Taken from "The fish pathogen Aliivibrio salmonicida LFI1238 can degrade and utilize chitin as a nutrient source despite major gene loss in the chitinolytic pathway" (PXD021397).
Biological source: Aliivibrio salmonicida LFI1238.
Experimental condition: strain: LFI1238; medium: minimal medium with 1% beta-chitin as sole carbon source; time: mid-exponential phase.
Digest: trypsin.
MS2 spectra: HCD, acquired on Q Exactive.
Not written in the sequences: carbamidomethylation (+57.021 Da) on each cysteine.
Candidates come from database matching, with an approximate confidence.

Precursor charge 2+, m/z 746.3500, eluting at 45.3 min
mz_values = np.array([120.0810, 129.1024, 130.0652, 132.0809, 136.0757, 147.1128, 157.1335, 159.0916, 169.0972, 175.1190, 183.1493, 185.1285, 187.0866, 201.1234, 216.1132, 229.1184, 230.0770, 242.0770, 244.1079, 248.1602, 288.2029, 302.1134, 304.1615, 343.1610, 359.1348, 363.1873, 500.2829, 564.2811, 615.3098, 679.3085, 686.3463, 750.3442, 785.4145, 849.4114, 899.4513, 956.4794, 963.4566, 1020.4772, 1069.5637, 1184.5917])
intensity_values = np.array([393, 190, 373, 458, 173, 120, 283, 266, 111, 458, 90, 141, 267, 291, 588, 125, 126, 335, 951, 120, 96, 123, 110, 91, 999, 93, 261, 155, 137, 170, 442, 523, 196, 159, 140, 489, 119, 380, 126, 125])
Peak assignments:
175.1190	y1 +R
304.1615	y2 +E
564.2811	y4 +M(ox)L
679.3085	y5 +D
750.3442	y6 +A
849.4114	y7 +V
963.4566	y8 +N
1020.4772	y9 +G
244.1079	b2 +GW
359.1348	b3 +D
500.2829	y4-CH4SO
615.3098	y5-CH4SO
686.3463	y6-CH4SO
785.4145	y7-CH4SO
956.4794	y9-CH4SO
1069.5637	y10-CH4SO
1184.5917	y11-CH4SO
216.1132	a2
201.1234	internal DL-CO
229.1184	internal DL
302.1134	internal WD
159.0916	imm W
Assignment: GWDLGNVADM(ox)LER 99%
PTMs: oxidation on M10
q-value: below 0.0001
Protein: DNA gyrase subunit A (gyrA, B6EN41)
Position in protein: 419-431
Protein's organism: Aliivibrio salmonicida
Order taken from the database: G1-W2, M10-L11